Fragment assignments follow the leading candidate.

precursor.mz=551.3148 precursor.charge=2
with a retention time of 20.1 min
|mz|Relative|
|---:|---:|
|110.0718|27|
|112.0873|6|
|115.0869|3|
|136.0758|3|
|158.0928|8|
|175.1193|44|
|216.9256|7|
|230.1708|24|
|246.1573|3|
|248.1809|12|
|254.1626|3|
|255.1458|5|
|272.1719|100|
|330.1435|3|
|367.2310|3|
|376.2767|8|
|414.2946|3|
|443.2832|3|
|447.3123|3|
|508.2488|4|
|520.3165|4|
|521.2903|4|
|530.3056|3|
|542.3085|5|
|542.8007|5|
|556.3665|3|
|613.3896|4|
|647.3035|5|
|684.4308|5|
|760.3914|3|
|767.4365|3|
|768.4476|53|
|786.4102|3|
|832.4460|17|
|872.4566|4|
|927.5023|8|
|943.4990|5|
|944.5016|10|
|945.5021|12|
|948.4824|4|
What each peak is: 112.0873: immonium R-NH3, 158.0928: y1-NH3+, 175.1193: y1+, 230.1708: tag ion, 330.1435: y3-NH3+, 443.2832: b3+, 542.3085: prec-H2O++, 542.8007: prec-NH3++, 556.3665: b4+, 613.3896: b5+, 684.4308: b6+
Ranked matches:
1. [TMT6plex]-GGVLGAAGDR, 99%
Theoretical neutral mass: 1100.6141 Da | Share of listed intensity explained: 26% | Precursor neutral mass: 1100.615 Da | Order not shown by the fragments: G1-V3, A7-D9

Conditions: In terms of species, the sample is from Rattus norvegicus. Conditions of this sample: material: adenohypophysis; multiplexed conditions: negative control and GnRH (gonadorelin) treated. Proteolysis was carried out with trypsin. Measured on Q Exactive HF (HCD).